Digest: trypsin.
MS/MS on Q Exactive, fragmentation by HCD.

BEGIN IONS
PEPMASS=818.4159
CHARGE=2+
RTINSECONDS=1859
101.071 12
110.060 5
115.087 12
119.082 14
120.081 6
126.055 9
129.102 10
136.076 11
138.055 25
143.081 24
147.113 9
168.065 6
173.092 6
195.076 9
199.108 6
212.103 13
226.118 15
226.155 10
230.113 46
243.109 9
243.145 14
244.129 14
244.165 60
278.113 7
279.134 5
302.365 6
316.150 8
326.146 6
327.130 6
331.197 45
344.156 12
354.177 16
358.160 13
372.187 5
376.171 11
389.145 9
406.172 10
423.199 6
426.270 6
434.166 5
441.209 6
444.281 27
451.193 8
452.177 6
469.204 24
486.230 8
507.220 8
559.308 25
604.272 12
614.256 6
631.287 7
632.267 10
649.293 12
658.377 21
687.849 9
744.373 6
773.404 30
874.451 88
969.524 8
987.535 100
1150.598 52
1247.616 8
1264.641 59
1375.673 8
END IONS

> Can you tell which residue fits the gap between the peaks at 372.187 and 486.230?
Spacing 114.043 -> asparagine (N), residue mass 114.043.

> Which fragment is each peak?
y9 (987.535) | y8 (874.451) | y2 (244.165) | y11 (1264.641) | y10 (1150.598) | int TQ (230.113) | y3 (331.197) | y7 (773.404) | y4 (444.281) | y5 (559.308) | b5-NH3 (469.204) | b2 (143.081) | y6 (658.377) | b4-H2O (354.177) | b3-H2O (226.118) | b3 (244.129) | int TQ-H2O (212.103) | a2 (115.087) | int TQN (344.156) | imm Q (101.071) | b6 (649.293) | imm Y (136.076) | b6-NH3 (632.267) | int QNY (406.172) | y1-H2O (129.102) | y2-H2O (226.155) | y1 (147.113) | int QN (243.109) | y12-H2O^2+ (687.849) | b5 (486.230) | int TDV (316.150) | y12-NH3 (1375.673) | y9-H2O (969.524) | int TQNY (507.220) | y11-NH3 (1247.616) | int NY (278.113) | b6-H2O (631.287) | y4-H2O (426.270) | int AT (173.092) | b7-H2O (744.373) | int TQN-H2O (326.146) | b4 (372.187)

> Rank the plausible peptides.
AATQNYLTDVDLSPK
Probability correct: 0.99

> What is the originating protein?
Outer membrane protein (JBK99_12835, A0A378KCP8), residues 119 to 133 (other genes whose proteins hold it: 3).

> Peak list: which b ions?
b2, b3, b4, b5 and b6.